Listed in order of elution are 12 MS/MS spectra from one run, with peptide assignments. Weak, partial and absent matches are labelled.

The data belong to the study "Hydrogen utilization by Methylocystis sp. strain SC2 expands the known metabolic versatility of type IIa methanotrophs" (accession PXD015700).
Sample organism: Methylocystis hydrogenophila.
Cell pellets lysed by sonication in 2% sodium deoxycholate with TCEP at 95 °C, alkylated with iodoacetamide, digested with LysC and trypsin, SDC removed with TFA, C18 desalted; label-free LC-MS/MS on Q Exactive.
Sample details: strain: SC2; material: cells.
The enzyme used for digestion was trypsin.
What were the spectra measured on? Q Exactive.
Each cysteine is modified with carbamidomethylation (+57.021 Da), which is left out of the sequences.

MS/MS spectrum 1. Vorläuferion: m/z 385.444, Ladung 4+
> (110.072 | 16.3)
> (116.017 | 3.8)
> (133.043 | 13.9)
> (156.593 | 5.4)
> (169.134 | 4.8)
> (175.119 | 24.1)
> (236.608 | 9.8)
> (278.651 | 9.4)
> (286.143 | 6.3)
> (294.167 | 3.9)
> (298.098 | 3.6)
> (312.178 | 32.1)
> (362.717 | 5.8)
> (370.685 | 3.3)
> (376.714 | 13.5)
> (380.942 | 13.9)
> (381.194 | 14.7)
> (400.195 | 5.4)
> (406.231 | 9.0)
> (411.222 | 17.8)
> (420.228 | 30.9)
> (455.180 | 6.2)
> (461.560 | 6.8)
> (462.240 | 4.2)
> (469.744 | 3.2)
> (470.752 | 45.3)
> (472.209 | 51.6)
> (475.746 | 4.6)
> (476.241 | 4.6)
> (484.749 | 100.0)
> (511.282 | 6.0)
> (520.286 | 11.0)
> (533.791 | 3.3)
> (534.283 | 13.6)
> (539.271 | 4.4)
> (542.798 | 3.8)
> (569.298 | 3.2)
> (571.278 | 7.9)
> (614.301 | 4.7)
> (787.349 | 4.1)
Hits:
#1 RQ[Deamidated]NRPVSEVCHR	weak, 55%
#2 RQN[Deamidated]RPVSEVCHR	weak, 45%
The site of the modification is ambiguous.
What each peak is under the best match: 110.072 [imm H] | 133.043 [imm C(cam)] | 156.593 [y2²⁺] | 175.119 [y1] | 236.608 [y3²⁺] | 278.651 [b4²⁺] | 286.143 [y4²⁺] | 294.167 [y2-H2O] | 298.098 [internal CH] | 312.178 [y2] | 376.714 [b6²⁺] | 380.942 [precursor-H2O⁴⁺] | 381.194 [precursor-H2O⁴⁺ isotope] | 400.195 [b3] | 411.222 [b7-H2O²⁺] | 420.228 [b7²⁺] | 455.180 [y3-NH3] | 461.560 [y11³⁺] | 472.209 [y3] | 475.746 [b8-H2O²⁺] | 476.241 [b8-NH3²⁺] | 484.749 [b8²⁺] | 534.283 [b9²⁺] | 539.271 [b4-NH3] | 571.278 [y4] | 614.301 [b10²⁺] | 787.349 [y6]

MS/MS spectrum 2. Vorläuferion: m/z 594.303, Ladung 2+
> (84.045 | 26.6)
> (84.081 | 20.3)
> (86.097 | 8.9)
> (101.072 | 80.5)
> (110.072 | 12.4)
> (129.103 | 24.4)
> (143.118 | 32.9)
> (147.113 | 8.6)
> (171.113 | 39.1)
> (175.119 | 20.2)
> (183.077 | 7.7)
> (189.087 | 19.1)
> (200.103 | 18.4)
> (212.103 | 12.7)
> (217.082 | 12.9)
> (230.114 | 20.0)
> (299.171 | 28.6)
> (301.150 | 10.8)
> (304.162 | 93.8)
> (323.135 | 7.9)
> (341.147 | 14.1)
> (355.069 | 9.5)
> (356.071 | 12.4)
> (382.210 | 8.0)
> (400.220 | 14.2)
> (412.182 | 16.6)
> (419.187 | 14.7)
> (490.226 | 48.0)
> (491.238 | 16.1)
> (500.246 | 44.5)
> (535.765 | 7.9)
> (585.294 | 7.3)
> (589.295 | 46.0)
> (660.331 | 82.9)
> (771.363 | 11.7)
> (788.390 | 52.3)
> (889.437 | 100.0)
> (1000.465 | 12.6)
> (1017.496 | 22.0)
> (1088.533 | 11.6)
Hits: no confident match

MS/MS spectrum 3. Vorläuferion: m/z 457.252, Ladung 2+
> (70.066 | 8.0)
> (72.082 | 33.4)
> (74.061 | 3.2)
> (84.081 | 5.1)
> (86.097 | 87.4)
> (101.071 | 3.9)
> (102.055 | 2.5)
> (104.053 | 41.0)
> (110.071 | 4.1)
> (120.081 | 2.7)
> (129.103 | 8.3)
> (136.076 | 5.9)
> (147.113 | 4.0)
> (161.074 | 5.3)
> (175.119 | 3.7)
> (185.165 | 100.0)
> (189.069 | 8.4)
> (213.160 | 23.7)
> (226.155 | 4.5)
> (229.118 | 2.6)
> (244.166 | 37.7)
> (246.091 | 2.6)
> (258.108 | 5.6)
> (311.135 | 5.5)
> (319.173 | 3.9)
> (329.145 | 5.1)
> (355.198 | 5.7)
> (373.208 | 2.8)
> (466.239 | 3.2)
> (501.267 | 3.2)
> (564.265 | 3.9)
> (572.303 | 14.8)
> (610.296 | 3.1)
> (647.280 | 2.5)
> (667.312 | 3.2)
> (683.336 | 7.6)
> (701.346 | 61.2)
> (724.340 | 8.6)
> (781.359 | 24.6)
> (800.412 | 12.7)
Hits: not identified

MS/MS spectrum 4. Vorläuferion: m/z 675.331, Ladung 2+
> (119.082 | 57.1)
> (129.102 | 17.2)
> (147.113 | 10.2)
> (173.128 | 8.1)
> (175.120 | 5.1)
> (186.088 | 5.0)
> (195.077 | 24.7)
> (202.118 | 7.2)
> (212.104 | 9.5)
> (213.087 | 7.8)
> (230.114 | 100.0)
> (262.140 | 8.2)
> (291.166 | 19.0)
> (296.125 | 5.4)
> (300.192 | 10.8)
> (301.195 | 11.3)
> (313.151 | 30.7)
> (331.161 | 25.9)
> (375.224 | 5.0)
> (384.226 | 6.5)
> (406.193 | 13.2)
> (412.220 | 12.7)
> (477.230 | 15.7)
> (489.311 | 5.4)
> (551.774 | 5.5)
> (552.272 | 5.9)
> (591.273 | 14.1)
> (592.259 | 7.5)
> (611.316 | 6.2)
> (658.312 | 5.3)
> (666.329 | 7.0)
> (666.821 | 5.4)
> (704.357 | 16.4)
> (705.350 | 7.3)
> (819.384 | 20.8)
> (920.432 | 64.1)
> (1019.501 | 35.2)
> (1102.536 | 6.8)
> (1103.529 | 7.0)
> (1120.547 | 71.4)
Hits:
#1 TQTVTN[Deamidated]LNADGSK	strong, 95%
Share of listed intensity explained: 75%; Order not shown by the fragments: T1-Q2, G11-S12
What each peak is: 129.102 [y1-H2O] | 147.113 [y1] | 186.088 [internal NA] | 202.118 [a2] | 212.104 [b2-H2O] | 213.087 [b2-NH3] | 230.114 [b2] | 291.166 [y3] | 313.151 [b3-H2O] | 331.161 [b3] | 406.193 [y4] | 412.220 [b4-H2O] | 477.230 [y5] | 551.774 [y11-H2O²⁺] | 552.272 [y11-H2O²⁺ isotope] | 591.273 [y6] | 666.329 [precursor-H2O²⁺] | 666.821 [precursor-NH3²⁺] | 704.357 [y7] | 819.384 [y8] | 920.432 [y9] | 1019.501 [y10] | 1102.536 [y11-H2O] | 1103.529 [y11-NH3] | 1120.547 [y11]

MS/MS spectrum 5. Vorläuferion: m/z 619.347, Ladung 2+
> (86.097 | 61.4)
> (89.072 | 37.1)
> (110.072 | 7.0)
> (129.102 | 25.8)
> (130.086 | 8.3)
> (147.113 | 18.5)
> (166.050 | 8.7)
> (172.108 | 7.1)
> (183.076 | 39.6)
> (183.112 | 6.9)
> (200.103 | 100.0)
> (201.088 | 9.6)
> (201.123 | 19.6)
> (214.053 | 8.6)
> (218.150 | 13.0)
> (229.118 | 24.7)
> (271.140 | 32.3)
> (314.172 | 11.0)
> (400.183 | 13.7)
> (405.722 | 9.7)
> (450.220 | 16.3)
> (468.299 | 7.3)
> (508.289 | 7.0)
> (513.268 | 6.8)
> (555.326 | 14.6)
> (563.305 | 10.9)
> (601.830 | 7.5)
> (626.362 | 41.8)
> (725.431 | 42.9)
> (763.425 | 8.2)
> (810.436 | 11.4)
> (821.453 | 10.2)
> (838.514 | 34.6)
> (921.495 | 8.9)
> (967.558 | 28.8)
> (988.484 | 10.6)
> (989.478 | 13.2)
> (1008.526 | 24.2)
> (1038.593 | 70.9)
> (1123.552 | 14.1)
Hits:
#1 AQAELVAAH[Oxidation]IAK	moderate, 65%
What each peak is: 86.097 [imm L/I] | 110.072 [imm H] | 129.102 [y1-H2O] | 130.086 [y1-NH3] | 147.113 [y1] | 172.108 [a2] | 183.076 [b2-NH3] | 200.103 [b2] | 201.088 [internal AE] | 201.123 [y2-NH3] | 218.150 [y2] | 271.140 [b3] | 314.172 [internal AEL] | 400.183 [b4] | 513.268 [b5] | 555.326 [y5] | 626.362 [y6] | 725.431 [y7] | 838.514 [y8] | 967.558 [y9] | 1038.593 [y10]

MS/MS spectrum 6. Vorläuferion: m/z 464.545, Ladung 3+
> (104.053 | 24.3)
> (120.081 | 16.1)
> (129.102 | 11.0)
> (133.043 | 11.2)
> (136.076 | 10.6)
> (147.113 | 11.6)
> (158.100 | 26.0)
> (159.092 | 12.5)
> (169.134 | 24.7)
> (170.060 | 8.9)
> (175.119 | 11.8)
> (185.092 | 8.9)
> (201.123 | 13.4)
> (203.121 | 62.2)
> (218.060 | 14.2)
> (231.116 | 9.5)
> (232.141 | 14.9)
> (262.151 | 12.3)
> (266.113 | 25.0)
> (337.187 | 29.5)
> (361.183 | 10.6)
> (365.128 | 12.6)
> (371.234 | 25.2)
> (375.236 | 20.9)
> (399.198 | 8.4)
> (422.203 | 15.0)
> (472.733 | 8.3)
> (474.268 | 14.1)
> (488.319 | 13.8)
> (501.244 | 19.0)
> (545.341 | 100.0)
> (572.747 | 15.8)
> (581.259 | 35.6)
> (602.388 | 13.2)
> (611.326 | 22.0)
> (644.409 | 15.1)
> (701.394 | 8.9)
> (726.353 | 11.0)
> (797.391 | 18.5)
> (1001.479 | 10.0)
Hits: no confident match

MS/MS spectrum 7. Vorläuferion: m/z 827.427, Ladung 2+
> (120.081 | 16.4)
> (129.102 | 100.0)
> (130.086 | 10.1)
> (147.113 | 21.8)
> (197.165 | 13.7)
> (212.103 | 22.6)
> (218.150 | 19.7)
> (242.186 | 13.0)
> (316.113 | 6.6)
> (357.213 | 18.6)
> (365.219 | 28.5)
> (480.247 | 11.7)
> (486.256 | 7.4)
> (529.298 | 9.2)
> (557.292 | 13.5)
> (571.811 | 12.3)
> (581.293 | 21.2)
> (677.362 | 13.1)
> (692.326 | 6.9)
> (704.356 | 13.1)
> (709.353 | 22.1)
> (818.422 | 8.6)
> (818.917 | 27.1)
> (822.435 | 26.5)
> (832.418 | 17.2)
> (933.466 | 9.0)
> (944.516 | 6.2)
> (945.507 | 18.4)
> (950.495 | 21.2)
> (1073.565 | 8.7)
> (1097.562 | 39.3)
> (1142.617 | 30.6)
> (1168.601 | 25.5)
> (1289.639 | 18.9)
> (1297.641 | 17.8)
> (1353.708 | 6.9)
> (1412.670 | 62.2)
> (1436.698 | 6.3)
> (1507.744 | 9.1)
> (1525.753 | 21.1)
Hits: none found

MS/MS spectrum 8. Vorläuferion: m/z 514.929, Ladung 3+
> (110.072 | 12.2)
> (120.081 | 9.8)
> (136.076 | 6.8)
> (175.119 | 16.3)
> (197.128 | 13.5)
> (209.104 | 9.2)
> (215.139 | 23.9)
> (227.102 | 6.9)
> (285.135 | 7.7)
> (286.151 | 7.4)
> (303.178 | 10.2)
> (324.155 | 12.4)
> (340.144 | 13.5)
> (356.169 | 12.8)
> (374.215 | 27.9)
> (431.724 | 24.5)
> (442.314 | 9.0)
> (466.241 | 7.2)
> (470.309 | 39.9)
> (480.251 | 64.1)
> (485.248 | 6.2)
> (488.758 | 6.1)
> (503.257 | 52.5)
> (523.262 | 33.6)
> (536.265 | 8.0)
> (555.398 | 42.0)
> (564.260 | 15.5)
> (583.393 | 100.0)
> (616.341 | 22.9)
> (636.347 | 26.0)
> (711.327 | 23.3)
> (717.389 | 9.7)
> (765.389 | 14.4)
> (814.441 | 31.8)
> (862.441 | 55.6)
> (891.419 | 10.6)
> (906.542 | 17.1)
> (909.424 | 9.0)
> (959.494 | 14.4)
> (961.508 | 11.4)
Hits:
#1 ELMAHFPTLAT[Formyl]QR	strong, 85%
Share of listed intensity explained: 34%; Order not shown by the fragments: E1-H5, A10-T11
What each peak is: 110.072 [imm H] | 120.081 [imm F] | 175.119 [y1] | 215.139 [a2] | 286.151 [y2-NH3] | 303.178 [y2] | 340.144 [internal MAH] | 356.169 [internal AHF] | 485.248 [y4-H2O] | 503.257 [y4] | 564.260 [b5-H2O] | 616.341 [y5] | 711.327 [b6-H2O] | 717.389 [y6] | 814.441 [y7] | 909.424 [b8-H2O] | 961.508 [y8]

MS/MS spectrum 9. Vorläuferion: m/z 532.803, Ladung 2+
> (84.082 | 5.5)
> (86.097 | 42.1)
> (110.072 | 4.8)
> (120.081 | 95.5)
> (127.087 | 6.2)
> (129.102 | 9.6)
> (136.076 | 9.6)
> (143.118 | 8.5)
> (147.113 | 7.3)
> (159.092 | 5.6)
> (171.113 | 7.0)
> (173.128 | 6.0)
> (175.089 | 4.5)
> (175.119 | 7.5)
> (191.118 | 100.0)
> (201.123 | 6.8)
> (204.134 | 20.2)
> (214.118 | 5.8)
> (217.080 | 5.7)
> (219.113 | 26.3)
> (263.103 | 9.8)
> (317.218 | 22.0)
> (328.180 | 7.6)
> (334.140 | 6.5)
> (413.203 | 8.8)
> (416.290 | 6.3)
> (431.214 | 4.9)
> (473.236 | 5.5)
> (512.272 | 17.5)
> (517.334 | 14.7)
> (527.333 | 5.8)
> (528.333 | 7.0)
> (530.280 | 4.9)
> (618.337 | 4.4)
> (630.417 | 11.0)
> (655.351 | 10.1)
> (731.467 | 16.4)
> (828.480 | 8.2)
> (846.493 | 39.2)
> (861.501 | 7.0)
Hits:
#1 AFDTLTVIGK	very strong, 99%
Share of listed intensity explained: 80%; Order not shown by the fragments: A1-F2
What each peak is: 84.082 [imm K-NH3] | 86.097 [imm L/I] | 120.081 [imm F] | 129.102 [y1-H2O] | 143.118 [internal IG-CO] | 147.113 [y1] | 171.113 [internal IG] | 173.128 [internal TV-CO] | 191.118 [a2] | 201.123 [internal TV] | 204.134 [y2] | 217.080 [internal DT] | 219.113 [b2] | 263.103 [internal FD] | 317.218 [y3] | 334.140 [b3] | 416.290 [y4] | 431.214 [internal DTLT] | 517.334 [y5] | 630.417 [y6] | 731.467 [y7] | 828.480 [y8-H2O] | 846.493 [y8]

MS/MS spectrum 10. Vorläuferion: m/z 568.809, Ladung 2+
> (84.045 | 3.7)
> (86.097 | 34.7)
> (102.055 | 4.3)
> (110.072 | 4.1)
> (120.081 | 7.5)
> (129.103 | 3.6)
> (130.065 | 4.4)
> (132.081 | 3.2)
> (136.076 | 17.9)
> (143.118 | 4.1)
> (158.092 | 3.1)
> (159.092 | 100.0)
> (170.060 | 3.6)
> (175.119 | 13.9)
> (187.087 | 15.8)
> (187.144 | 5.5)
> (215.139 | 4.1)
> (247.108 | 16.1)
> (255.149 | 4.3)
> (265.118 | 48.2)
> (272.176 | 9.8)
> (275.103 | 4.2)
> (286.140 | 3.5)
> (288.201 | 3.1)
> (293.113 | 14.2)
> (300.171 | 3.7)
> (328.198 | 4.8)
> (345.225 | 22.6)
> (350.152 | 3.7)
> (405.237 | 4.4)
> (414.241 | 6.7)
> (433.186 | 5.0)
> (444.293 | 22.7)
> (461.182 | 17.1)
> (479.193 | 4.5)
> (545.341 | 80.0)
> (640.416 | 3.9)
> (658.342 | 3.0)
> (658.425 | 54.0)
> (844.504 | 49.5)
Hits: not identified

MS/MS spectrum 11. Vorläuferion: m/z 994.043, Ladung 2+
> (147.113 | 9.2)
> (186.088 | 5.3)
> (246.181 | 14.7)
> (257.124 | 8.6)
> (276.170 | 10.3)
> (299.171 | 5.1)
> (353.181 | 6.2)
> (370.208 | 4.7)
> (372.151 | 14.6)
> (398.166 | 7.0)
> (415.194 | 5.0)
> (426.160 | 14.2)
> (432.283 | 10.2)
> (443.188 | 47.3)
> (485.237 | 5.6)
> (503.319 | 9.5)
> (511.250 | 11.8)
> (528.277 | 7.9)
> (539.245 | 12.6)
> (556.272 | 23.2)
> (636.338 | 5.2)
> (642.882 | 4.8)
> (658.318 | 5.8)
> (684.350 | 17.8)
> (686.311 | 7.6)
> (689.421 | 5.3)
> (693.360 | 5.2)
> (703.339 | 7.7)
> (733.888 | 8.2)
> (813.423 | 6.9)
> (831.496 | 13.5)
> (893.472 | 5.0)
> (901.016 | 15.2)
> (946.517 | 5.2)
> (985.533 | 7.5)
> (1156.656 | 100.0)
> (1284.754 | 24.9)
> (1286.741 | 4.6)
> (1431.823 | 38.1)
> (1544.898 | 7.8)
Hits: unknown

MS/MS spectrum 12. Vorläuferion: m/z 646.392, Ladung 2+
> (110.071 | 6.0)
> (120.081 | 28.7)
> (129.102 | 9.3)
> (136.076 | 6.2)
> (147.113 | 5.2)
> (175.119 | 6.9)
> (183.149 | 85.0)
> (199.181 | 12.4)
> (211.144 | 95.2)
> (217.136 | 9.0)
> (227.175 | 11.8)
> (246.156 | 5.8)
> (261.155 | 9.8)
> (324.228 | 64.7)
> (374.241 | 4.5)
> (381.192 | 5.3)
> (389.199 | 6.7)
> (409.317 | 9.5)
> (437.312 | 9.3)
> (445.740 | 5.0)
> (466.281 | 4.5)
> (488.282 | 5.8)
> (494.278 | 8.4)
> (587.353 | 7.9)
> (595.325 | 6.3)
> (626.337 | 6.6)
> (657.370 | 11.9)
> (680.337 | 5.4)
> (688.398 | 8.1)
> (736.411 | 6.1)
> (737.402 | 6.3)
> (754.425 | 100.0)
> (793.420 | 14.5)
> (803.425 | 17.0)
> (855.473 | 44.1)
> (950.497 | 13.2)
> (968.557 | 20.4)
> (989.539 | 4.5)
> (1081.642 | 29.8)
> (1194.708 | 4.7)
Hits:
#1 PLLITPPWINK	very strong, 99%
Share of listed intensity explained: 75%; Order not shown by the fragments: P1-L2, P7-W8
What each peak is: 129.102 [y1-H2O] | 147.113 [y1] | 183.149 [a2] | 199.181 [internal LL-CO] | 211.144 [b2] | 227.175 [internal LL] | 261.155 [y2] | 324.228 [b3] | 374.241 [y3] | 381.192 [internal PPW] | 409.317 [a4] | 437.312 [b4] | 494.278 [internal PPWI] | 657.370 [y5] | 737.402 [y6-NH3] | 754.425 [y6] | 855.473 [y7] | 968.557 [y8] | 1081.642 [y9]